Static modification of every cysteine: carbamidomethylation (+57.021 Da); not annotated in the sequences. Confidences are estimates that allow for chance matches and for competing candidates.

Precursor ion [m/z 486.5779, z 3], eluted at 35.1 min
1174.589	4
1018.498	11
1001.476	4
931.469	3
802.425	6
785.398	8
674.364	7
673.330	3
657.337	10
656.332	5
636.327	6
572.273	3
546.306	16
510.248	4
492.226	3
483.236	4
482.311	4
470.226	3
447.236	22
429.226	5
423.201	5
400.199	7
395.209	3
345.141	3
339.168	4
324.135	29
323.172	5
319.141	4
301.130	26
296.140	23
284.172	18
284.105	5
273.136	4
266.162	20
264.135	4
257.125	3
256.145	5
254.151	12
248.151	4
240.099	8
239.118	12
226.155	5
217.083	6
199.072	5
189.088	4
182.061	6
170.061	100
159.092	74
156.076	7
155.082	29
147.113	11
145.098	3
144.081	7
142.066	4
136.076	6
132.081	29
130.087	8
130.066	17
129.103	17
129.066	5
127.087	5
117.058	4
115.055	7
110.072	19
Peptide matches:
1. WPGVSEQQVYHK (near certain, 99%)
Modifications: none | Calculated monoisotopic mass: 1456.7099 Da | Precursor mass error: +1.3 ppm | Share of listed intensity explained: 43% | Cleavages seen: 10 of 11 | From protein: Poly(A)-specific ribonuclease PNLDC1 (PNLDC1, Q8NA58) | Taxon: Homo sapiens | Measured neutral mass: 1456.712 Da | Order taken from the database: G3-V4
Ions assigned: 110.072 [immonium H]; 129.103 [y1-18]; 130.087 [y1-17]; 136.076 [immonium Y]; 147.113 [y1]; 159.092 [immonium W]; 254.151 [internal-PGV]; 256.145 [a2]; 266.162 [y2-18]; 284.172 [y2]; 345.141 [internal-SEQ]; 400.199 [internal-VYH]; 429.226 [y3-18]; 447.236 [y3]; 470.226 [internal-PGVSE]; 546.306 [y4]; 636.327 [y11^2]; 657.337 [y5-17]; 674.364 [y5]; 785.398 [y6-17]; 802.425 [y6]; 931.469 [y7]; 1001.476 [y8-17]; 1018.498 [y8]; 1174.589 [y10]

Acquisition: Species of origin: Homo sapiens. Cleaved with trypsin. Method used for fragmentation: HCD.